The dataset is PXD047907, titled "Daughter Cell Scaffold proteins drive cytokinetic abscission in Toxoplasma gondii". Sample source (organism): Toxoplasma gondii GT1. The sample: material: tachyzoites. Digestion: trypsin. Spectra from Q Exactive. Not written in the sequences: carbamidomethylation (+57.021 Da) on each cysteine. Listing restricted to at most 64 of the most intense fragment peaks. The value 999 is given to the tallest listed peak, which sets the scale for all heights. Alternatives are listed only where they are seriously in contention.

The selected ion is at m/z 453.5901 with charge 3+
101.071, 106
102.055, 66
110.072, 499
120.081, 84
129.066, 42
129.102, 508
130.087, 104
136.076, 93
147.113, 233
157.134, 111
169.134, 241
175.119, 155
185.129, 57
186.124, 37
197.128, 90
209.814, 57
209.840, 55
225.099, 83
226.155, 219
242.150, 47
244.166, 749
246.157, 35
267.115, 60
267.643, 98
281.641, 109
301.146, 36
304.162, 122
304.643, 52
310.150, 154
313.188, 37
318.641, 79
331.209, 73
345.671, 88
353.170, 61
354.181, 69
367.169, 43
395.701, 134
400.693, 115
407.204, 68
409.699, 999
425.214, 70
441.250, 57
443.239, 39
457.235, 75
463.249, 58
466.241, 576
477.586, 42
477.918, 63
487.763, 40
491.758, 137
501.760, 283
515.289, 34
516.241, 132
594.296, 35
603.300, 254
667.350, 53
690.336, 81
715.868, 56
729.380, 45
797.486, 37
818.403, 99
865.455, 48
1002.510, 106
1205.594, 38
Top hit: HSISHGAQLAIPK
Conf.: 0.99
Modifications: none | Chemical formula: C60H99N19O17 | Intensity explained: 66% | Bonds covered: 10 of 12 | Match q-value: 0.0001 | From protein: Translation initiation factor eIF2B subunit gamma (TGGT1_216260, S7W0K0) | Protein positions: 245-257 | Measured neutral mass: 1357.748 Da | Stretches of unproven order: H1-S2, I3-S4
Explained peaks: y1+ 147.113, y2+ 244.166, y8+ 797.486, b2+ 225.099, b4+ 425.214, b5++ 281.641, b6++ 310.150, b7+ 690.336, b7++ 345.671, b8++ 409.699, b9++ 466.241, b10+ 1002.510, b10++ 501.760, y1-H2O+ 129.102, y1-NH3+ 130.087, y2-H2O+ 226.155, b4-H2O+ 407.204, b6-H2O++ 301.146, b8-H2O++ 400.693, b9-H2O++ 457.235, int(GA) 129.066, int(LA-CO) 157.134, int(LA) 185.129, int(QL) 242.150, int(AQL) 313.188, Q immonium 101.071, H immonium 110.072